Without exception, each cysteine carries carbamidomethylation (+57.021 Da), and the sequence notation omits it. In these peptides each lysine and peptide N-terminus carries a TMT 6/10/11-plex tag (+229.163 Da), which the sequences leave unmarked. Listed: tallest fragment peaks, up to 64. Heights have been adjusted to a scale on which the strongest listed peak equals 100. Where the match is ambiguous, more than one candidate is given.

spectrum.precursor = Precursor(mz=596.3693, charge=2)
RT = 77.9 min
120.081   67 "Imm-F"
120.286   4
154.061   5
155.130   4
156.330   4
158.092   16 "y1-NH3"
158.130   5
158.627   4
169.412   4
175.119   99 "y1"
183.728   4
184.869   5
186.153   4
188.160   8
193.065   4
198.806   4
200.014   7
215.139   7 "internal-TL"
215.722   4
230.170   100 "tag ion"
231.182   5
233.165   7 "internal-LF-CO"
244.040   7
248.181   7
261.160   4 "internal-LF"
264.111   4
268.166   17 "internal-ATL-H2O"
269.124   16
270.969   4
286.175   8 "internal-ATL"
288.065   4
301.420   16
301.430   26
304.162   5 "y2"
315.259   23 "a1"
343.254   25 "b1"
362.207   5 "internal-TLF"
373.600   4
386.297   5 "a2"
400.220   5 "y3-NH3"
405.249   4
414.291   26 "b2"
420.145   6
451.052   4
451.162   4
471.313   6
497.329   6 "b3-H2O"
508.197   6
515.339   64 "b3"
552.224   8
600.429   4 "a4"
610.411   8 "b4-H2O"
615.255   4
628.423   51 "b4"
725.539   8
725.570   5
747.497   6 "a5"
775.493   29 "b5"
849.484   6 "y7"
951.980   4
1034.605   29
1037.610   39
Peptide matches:
1) LATLFLER (prob. 99%)
Monoisotopic mass: 1190.7226 Da; Matched intensity: 67%; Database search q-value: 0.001; From protein: Ferroxidase HEPHL1 (Hephl1, Q3V1H3); Protein positions: 57-64; Organism: Mus musculus; Residues whose order the peaks leave open: none

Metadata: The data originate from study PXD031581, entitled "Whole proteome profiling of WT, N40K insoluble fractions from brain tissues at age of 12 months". Derived from Mus musculus. The peptides come from proteins digested with trypsin. Mass spectrometer Q Exactive HF, fragmentation HCD.